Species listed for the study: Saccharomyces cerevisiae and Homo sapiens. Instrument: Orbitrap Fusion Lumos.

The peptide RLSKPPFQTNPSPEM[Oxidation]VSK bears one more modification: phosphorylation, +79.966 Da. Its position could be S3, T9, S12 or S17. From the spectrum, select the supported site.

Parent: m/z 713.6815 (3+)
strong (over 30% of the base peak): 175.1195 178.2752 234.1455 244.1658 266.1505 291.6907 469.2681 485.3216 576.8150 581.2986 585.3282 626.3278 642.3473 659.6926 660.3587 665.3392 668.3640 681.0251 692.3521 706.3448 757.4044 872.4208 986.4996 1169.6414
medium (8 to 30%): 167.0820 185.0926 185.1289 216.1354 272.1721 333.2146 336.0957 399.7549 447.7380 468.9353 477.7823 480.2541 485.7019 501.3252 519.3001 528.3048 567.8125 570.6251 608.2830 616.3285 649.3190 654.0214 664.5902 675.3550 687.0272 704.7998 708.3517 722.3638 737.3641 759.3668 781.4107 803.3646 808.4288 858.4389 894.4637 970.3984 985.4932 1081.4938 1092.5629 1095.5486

The answer is S12, corresponding to RLSKPPFQTNPS[Phospho]PEM[Oxidation]VSK. On the basis of b10++ at 585.3282, y8+ at 970.3984 and b10+ at 1169.6414, the site that fits is S12, not T9. S12 accounts for y2+ at 234.1455, y4+ at 480.2541 and y6+ at 706.3448, which S17 cannot do. Fits S12, not S3: b4+ at 485.3216, b10++ at 585.3282 and b10+ at 1169.6414.

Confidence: 99%
What each peak is:
y2+ 234.1455
y3+ 333.2146
y4+ 480.2541
y6+ 706.3448
y8+ 970.3984
y8++ 485.7019
b4+ 485.3216
b5++ 291.6907
b8++ 477.7823
b9++ 528.3048
b10+ 1169.6414
b10++ 585.3282
y2-H2O+ 216.1354
y6-CH4SO+ 642.3473
y8-H3PO4+ 872.4208
y11-H3PO4++ 608.2830
b8-NH3++ 469.2681
b9-H2O++ 519.3001
b10-NH3++ 576.8150
b12-H3PO4++ 668.3640
b12-H2O++ 708.3517
b14-H3PO4++ 781.4107
prec-H3PO4+++ 681.0251
prec-CH4SO+++ 692.3521